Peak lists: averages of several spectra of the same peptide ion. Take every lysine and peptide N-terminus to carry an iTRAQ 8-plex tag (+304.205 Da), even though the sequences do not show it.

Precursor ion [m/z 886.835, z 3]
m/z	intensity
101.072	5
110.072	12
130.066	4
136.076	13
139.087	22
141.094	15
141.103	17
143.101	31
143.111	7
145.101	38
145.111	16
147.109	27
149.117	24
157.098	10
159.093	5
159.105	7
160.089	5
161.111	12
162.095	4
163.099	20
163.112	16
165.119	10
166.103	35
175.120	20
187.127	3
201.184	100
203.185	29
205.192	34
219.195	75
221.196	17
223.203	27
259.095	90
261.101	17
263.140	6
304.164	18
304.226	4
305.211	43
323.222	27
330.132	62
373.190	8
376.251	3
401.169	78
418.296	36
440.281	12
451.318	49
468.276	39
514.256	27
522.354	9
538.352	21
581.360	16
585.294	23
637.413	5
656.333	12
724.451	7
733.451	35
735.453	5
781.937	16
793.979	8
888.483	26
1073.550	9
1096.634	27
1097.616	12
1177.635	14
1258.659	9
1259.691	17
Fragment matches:
451.318  y1
305.211  cleaved tag
468.276  b1
1096.634  y7
538.352  y2
781.937  b8++
581.360  b2
136.076  Imm-Y
440.281  a1
1073.550  b6
724.451  y4
101.072  Imm-Q
637.413  y3
Hits:
  YLTEFDGKPFQSVSK (strong)
Calculated monoisotopic mass: 2657.4833 Da | Matched intensity: 18% | Backbone bonds with an ion: 8 of 14 | Protein match: Chaperone protein HtpG (htpG, P0A6Z3) | Organism: Escherichia coli | Order taken from the database: T3-D6, G7-K8, P9-Q11

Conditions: Organism of origin: Escherichia coli. Fragmentation was done with HCD.